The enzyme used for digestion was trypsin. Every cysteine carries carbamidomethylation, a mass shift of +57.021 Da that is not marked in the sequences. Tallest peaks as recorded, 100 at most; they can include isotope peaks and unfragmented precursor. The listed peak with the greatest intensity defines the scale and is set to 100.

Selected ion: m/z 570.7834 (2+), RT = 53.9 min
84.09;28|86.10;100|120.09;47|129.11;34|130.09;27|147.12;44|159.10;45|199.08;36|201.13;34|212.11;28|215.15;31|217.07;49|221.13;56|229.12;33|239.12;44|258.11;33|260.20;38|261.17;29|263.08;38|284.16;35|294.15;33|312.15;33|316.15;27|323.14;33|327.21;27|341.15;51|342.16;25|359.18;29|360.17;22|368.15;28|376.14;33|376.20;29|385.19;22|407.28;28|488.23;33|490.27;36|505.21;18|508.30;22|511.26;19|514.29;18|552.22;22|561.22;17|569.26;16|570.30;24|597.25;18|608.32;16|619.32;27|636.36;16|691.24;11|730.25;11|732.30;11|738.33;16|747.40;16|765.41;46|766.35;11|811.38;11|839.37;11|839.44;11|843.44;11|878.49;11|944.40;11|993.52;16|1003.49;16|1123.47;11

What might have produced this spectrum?
1) M(+15.99)DLEQTFLK, confident, 99%

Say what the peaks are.
260.20 -> y2 +LK, 407.28 -> y3 +F, 508.30 -> y4 +T, 636.36 -> y5 +Q, 765.41 -> y6 +E, 878.49 -> y7 +L, 993.52 -> y8 +D, 376.14 -> b3 +M(+15.99)DL, 505.21 -> b4 +E, 130.09 -> y1-NH3, 619.32 -> y5-NH3, 747.40 -> y6-H2O, 312.15 -> b3-CH4SO, 569.26 -> b5-CH4SO

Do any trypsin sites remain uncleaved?
No missed cleavages.

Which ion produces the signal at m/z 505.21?
At m/z 505.21: b4, corresponding to the first 4 residues (MDLE), charge 1+.

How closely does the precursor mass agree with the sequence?
By calculation the m/z is 570.7839, which means an error of -0.9 ppm.